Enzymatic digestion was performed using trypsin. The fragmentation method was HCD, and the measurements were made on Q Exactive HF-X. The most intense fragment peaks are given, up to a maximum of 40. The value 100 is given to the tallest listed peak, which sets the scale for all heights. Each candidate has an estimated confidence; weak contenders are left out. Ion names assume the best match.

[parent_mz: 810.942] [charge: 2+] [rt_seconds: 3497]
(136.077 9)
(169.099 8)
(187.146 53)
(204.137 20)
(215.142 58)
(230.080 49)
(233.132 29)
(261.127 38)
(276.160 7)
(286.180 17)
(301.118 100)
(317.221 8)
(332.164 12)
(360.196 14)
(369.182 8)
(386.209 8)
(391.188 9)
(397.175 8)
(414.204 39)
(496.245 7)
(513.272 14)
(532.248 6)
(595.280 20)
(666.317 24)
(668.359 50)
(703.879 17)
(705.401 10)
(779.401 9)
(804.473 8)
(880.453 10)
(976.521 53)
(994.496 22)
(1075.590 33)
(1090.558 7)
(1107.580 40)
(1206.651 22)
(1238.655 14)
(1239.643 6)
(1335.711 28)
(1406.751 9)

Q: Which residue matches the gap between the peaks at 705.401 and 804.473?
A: For a gap of 99.072, the match is valine (V), with residue mass 99.068.

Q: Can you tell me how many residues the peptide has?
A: The peptide has 15 residues.

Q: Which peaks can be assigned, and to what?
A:
m/z 136.077: Y immonium
m/z 169.099: int(AP)
m/z 187.146: a_2
m/z 204.137: y_2
m/z 215.142: b_2
m/z 233.132: int(PY-CO)
m/z 261.127: int(PY)
m/z 286.180: b_3
m/z 317.221: y_3
m/z 332.164: int(APY)
m/z 360.196: int(PYV)
m/z 532.248: int(PYVGD)
m/z 668.359: y_12++
m/z 703.879: y_13++
m/z 705.401: y_6
m/z 804.473: y_7
m/z 976.521: y_9
m/z 1075.590: y_10
m/z 1238.655: y_11
m/z 1335.711: y_12
m/z 1406.751: y_13

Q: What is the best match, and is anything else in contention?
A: TIAPYVGDVTTWIGK [0.99]
Probable second peptide in the scan: DNALVLNTIAGFDEK [z=2] - b_2 230.080, y_2 276.160, b_3 301.118, y_3 391.188, b_4 414.204, b_5 513.272, y_5 595.280, y_6 666.317, y_7 779.401, y_8 880.453, y_9 994.496, y_10 1107.580, y_11 1206.651